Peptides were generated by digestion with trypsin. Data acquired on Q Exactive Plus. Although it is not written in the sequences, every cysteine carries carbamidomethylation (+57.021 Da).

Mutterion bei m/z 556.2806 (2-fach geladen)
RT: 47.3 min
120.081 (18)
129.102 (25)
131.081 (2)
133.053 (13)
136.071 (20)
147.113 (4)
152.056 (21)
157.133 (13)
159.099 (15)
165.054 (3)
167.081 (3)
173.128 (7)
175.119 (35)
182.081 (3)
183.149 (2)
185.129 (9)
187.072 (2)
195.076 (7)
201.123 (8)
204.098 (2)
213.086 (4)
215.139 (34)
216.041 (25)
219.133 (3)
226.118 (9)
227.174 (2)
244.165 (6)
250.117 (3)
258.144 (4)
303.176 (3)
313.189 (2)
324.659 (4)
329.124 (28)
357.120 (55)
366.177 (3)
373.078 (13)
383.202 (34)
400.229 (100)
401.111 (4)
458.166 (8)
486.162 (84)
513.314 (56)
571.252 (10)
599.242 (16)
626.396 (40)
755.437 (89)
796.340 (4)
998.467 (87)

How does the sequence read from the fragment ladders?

For the precursor at m/z 556.2806 in charge state 2+, the neutral mass is 1110.547 Da.

Take water plus a proton (19.018) as the start and read the y series from the C-terminus:
y1 175.119: +156.101 = R
y2 303.176: +128.057 = Q
y3 400.229: +97.053 = P
y4 513.314: +113.085 = L/I
y5 626.396: +113.082 = L/I
y6 755.437: +129.041 = E
y7 998.467: +243.030 = Y(+79.97)
Mass difference, last y ion to MH+: 113.09 = L/I

b fragments, read from the N-terminus, starting with one proton (1.007):
b? 357.120: +356.113 = an unread stretch
b? 486.162: +129.042 = E
b? 599.242: +113.080 = L/I

The peptide comes out as IY(+79.97)EILPQR, calculated mass 1110.547 Da. Telling L from I takes more than these masses.

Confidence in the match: confident
Peaks accounted for: y1+ (175.119), immonium Y(ph) (216.041), PQ internal (226.118), IL internal (227.174), y2+ (303.176), a2+ (329.124), b2+ (357.120), Y(+79.97)E internal (373.078), y3-NH3+ (383.202), y3+ (400.229), a3+ (458.166), b3+ (486.162), y4+ (513.314), a4+ (571.252), b4+ (599.242), y5+ (626.396), y6+ (755.437), y7+ (998.467)